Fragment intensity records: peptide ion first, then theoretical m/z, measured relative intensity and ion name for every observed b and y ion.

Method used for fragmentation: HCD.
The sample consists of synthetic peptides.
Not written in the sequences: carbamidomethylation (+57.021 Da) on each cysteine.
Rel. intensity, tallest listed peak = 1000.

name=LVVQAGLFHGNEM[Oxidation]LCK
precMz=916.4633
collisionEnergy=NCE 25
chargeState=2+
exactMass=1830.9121
147.113 : 40 y1,
213.160 : 230 b2,
307.143 : 306 y2,
312.228 : 94 b3,
420.228 : 117 y3,
440.287 : 131 b4,
511.324 : 185 b5,
567.263 : 146 y4,
568.345 : 142 b6,
661.305 : 41 y11^2,
681.429 : 240 b7,
696.305 : 43 y5,
696.824 : 204 y12^2,
706.853 : 40 b13^2,
760.853 : 367 y13^2,
810.387 : 1000 y14^2,
828.498 : 186 b8,
843.411 : 121 b15^2,
859.921 : 92 y15^2,
867.370 : 498 y7,
965.557 : 382 b9,
1004.429 : 583 y8,
1022.578 : 35 b10,
1136.621 : 39 b11,
1151.497 : 484 y9,
1264.581 : 83 y10,
1321.603 : 400 y11,
1392.640 : 186 y12,
1412.699 : 42 b13,
1520.698 : 41 y13,
1525.783 : 99 b14
$$$$

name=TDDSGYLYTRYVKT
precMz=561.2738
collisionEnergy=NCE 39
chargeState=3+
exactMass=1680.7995
120.066 : 257 y1,
217.082 : 1000 b2,
248.160 : 521 y2,
332.109 : 270 b3,
333.700 : 10 y5^2,
347.229 : 41 y3,
419.141 : 22 b4,
465.756 : 33 y7^2,
476.162 : 31 b5,
510.292 : 25 y4,
522.298 : 49 y8^2,
603.830 : 11 y9^2,
632.340 : 25 y10^2,
666.393 : 119 y5,
675.856 : 14 y11^2,
733.370 : 17 y12^2,
767.441 : 333 y6,
930.504 : 715 y7,
1043.588 : 476 y8,
1206.652 : 82 y9,
1263.673 : 78 y10,
1350.705 : 22 y11
$$$$

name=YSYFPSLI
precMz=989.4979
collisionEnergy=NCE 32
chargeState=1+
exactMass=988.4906
132.102 : 39 y1,
245.186 : 393 y2,
251.103 : 277 b2,
332.218 : 104 y3,
414.166 : 224 b3,
429.271 : 1000 y4,
561.234 : 26 b4,
576.339 : 140 y5
$$$$

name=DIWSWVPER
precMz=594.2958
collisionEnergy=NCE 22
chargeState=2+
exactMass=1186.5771
175.119 : 32 y1,
229.118 : 261 b2,
304.162 : 18 y2,
343.685 : 14 y5^2,
387.201 : 9 y6^2,
401.214 : 773 y3,
415.198 : 242 b3,
480.240 : 1000 y7^2,
500.283 : 525 y4,
502.230 : 203 b4,
536.782 : 5 y8^2,
686.362 : 516 y5,
688.309 : 53 b5,
773.394 : 710 y6,
787.377 : 137 b6,
959.473 : 441 y7
$$$$

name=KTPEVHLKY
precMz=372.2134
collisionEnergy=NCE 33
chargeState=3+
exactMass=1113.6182
182.081 : 647 y1,
230.150 : 100 b2,
280.663 : 342 y4^2,
310.176 : 822 y2,
330.197 : 115 y5^2,
346.690 : 52 b6^2,
394.719 : 67 y6^2,
403.232 : 60 b7^2,
423.260 : 335 y3,
443.245 : 1000 y7^2,
456.245 : 63 b4,
493.769 : 93 y8^2,
555.314 : 24 b5,
560.319 : 461 y4,
659.388 : 278 y5,
692.373 : 15 b6,
788.430 : 300 y6,
805.457 : 26 b7,
885.483 : 96 y7
$$$$

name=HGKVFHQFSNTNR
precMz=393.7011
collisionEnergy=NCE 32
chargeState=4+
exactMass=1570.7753
175.119 : 482 y1,
195.088 : 382 b2,
195.608 : 85 y3^2,
278.817 : 105 b7^3,
289.162 : 671 y2,
323.183 : 121 b3,
353.693 : 999 b6^2,
356.851 : 49 b9^3,
390.210 : 731 y3,
417.722 : 1000 b7^2,
491.256 : 263 b8^2,
504.252 : 569 y4,
534.772 : 134 b9^2,
569.319 : 310 b5,
591.284 : 203 y5,
591.794 : 37 b10^2,
706.378 : 146 b6
$$$$

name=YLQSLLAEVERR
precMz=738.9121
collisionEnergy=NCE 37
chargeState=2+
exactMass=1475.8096
175.119 : 1000 y1,
277.155 : 521 b2,
331.220 : 560 y2,
380.209 : 37 y6^2,
405.213 : 285 b3,
436.751 : 87 y7^2,
460.263 : 51 y3,
492.245 : 196 b4,
536.809 : 161 y9^2,
559.331 : 247 y4,
600.838 : 439 y10^2,
605.329 : 71 b5,
657.380 : 359 y11^2,
688.374 : 112 y5,
718.413 : 58 b6,
759.411 : 332 y6,
789.451 : 24 b7,
872.495 : 284 y7,
918.493 : 22 b8,
985.579 : 115 y8,
1072.611 : 241 y9,
1200.670 : 124 y10,
1302.705 : 79 b11,
1313.754 : 11 y11
$$$$

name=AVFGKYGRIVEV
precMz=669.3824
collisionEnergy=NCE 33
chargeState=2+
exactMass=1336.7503
118.086 : 38 y1,
171.113 : 332 b2,
247.129 : 30 y2,
318.181 : 60 b3,
375.203 : 42 b4,
440.245 : 90 b8^2,
482.285 : 139 y8^2,
496.787 : 55 b9^2,
510.795 : 130 y9^2,
546.322 : 41 b10^2,
584.330 : 538 y10^2,
610.843 : 114 b11^2,
633.864 : 88 y11^2,
666.361 : 35 b6,
672.404 : 428 y6,
835.467 : 1000 y7,
963.562 : 225 y8,
992.568 : 37 b9,
1020.584 : 773 y9,
1091.636 : 70 b10,
1167.652 : 743 y10
$$$$

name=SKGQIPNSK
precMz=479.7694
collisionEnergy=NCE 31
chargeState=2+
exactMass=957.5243
147.113 : 61 y1,
216.134 : 266 b2,
234.145 : 104 y2,
273.156 : 18 b3,
348.188 : 46 y3,
401.214 : 46 b4,
436.253 : 122 y8^2,
445.241 : 1000 y4,
514.298 : 93 b5,
558.325 : 185 y5,
686.383 : 45 y6,
725.394 : 38 b7,
743.405 : 733 y7,
812.426 : 17 b8,
871.500 : 6 y8
$$$$